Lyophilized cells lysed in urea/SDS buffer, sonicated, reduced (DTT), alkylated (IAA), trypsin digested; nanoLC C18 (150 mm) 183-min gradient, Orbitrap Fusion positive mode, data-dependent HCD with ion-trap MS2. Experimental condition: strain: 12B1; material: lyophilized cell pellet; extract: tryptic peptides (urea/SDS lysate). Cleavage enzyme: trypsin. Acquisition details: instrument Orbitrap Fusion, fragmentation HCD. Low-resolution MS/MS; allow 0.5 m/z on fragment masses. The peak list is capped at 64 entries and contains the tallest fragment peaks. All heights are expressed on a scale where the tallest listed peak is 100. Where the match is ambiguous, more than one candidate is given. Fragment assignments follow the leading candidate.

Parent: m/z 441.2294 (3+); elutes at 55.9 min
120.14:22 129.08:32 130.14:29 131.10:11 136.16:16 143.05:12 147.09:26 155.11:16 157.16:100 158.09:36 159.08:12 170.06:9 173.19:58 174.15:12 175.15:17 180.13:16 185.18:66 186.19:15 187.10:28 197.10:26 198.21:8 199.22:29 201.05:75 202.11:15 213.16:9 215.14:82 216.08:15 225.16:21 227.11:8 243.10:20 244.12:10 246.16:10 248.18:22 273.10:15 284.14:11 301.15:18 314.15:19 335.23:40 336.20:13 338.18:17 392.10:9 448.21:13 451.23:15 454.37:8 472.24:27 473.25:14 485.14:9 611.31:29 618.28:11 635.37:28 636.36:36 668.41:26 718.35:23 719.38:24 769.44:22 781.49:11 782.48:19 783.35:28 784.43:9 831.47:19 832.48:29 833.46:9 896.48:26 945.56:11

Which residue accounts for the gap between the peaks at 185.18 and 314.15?
Measured gap 128.97 versus residue mass 129.04: a match to glutamate (E).

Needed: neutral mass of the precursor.
It is 1320.666 Da, since (m/z − 1.00728) × 3 gives that value.

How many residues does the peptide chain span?
The peptide has 11 residues.

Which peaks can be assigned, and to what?
y1-H2O 129.08; immonium Y 136.16; y1 147.09; a2 157.16; b2 185.18; y2 248.18; b3 314.15; y3 335.23; y7^2+ 448.21; y4 472.24; y5 635.37; y6 782.48; b7-H2O 832.48; b7-H2O isotope 833.46

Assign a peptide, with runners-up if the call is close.
LAELLM[+15.9949]YHSTK
Certainty: confident

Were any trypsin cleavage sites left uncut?
Zero.

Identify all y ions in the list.
y1, y2, y3, y4, y5, y6 and y7.

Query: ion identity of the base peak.
The ion a2 gives the peak at m/z 157.16; it corresponds to the first 2 residues (LA), charge 1+, minus CO.